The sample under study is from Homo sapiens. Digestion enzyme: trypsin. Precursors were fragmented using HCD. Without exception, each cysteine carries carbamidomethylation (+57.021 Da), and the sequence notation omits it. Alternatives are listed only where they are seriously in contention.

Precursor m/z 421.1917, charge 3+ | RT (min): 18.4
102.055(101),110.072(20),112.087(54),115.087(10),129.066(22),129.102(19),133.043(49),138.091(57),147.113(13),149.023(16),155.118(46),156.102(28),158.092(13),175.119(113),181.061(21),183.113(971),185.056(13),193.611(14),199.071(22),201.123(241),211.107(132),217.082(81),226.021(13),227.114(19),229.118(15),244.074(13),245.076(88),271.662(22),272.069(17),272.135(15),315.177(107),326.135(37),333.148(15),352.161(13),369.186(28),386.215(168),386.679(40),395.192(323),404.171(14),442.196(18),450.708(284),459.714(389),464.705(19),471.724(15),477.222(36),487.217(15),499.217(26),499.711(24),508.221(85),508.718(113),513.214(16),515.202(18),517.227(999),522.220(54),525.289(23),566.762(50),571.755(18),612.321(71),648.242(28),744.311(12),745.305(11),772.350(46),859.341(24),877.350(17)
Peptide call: EVDECSRPNR
Assignment confidence: very strong
Mods: only the fixed ones
Chemical formula: C48H80N18O20S
Calculated mass: 1260.5517 Da
Explained intensity: 69%
Neutral mass: 1260.553 Da
Stretches of unproven order: P8-N9
Explained peaks: a1 at 102.055, immonium R-NH3 at 112.087, immonium C(cam) at 133.043, y1-NH3 at 158.092, y1 at 175.119, y3 2+ at 193.611, a2 at 201.123, b2-H2O at 211.107, int. DE-CO at 217.082, b2 at 229.118, int. DE at 245.076, y4 2+ at 271.662, y2-NH3 at 272.135, y5 2+ at 315.177, b3-H2O at 326.135, y3-NH3 at 369.186, y3 at 386.215, y6-NH3 2+ at 386.679, y6 2+ at 395.192, int. CSR at 404.171, y7-H2O 2+ at 450.708, y7 2+ at 459.714, y8-H2O 2+ at 508.221, y8-NH3 2+ at 508.718, y8 2+ at 517.227, y4-NH3 at 525.289, y9 2+ at 566.762, y5-NH3 at 612.321, y6-NH3 at 772.350